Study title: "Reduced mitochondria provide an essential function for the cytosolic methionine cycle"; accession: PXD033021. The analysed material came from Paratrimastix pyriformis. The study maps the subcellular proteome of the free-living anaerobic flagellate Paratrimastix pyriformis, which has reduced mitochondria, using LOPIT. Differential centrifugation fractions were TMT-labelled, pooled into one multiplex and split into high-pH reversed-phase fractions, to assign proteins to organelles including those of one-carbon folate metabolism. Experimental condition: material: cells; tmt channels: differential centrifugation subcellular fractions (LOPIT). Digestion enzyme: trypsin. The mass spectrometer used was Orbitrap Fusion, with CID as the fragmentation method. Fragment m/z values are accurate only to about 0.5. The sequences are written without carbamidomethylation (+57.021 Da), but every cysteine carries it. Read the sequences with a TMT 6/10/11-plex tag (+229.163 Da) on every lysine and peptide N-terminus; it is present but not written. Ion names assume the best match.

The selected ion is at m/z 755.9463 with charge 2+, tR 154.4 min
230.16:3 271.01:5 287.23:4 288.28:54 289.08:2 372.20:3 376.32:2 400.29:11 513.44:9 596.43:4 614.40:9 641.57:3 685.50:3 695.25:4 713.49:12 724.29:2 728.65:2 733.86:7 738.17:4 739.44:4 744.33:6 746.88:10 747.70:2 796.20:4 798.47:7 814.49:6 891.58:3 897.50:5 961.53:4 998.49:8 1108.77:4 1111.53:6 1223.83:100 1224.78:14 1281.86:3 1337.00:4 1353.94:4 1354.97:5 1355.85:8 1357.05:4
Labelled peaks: 288.28: y2, 798.47: y6, 897.50: y7, 998.49: y8, 1111.53: y9, 287.23: b1, 400.29: b2, 513.44: b3, 614.40: b4, 713.49: b5, 814.49: b6, 961.53: b7, 1108.77: b8, 1223.83: b9, 1337.00: b10, 596.43: b4-H2O, 372.20: a2, 685.50: a5, 746.88: precursor-H2O++
Proposed sequence: GLLTVTFFDLR [99%]
Mods: only the fixed ones; Theoretical neutral mass: 1509.8758 Da; Explained intensity: 74%; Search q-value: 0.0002; Protein match: Meiosis protein mei2 (PAPYR_10894, A0ABQ8U8T1); Residues: 98-108; Protein's organism: Paratrimastix pyriformis